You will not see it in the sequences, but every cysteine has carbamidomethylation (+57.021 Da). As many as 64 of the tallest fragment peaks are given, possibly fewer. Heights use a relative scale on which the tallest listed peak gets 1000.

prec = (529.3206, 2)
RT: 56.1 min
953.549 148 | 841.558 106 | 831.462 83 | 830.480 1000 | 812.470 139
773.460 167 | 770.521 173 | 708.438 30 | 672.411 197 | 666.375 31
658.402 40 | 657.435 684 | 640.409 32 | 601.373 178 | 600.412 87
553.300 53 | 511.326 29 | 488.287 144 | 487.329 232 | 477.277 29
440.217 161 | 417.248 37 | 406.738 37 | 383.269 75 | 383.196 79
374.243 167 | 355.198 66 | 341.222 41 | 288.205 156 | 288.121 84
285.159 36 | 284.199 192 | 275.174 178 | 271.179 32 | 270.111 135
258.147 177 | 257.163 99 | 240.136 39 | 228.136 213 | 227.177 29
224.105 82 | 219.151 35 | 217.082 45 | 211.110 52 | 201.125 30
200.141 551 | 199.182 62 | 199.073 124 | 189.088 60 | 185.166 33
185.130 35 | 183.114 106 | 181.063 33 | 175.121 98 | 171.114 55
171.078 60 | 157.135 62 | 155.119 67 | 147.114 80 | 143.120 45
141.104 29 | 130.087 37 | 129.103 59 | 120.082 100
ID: ESALGILVQK
Assignment confidence: 99%
Elemental formula: C47H84N12O15
Calculated monoisotopic mass: 1056.6179 Da
Precursor mass error: +8.3 ppm
Share of listed intensity explained: 42%
Cleavages seen: 8 of 9
Measured neutral mass: 1056.627 Da
Order not shown by the fragments: E1-S2
Ions assigned:
129.103  y1-H2O
130.087  y1-NH3
147.114  y1
189.088  a2
199.073  b2-H2O
217.082  b2
257.163  y2-H2O
258.147  y2-NH3
270.111  b3-H2O
275.174  y2
284.199  int. LGI
288.121  b3
341.222  int. LVQ
374.243  y3
383.196  b4-H2O
383.269  int. GILV
440.217  b5-H2O
487.329  y4
553.300  b6-H2O
600.412  y5
640.409  y6-NH3
657.435  y6
770.521  y7
841.558  y8

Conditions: Enzymatic digestion was performed using trypsin. Peptides were fragmented with HCD and the spectra were recorded on Orbitrap Fusion Lumos.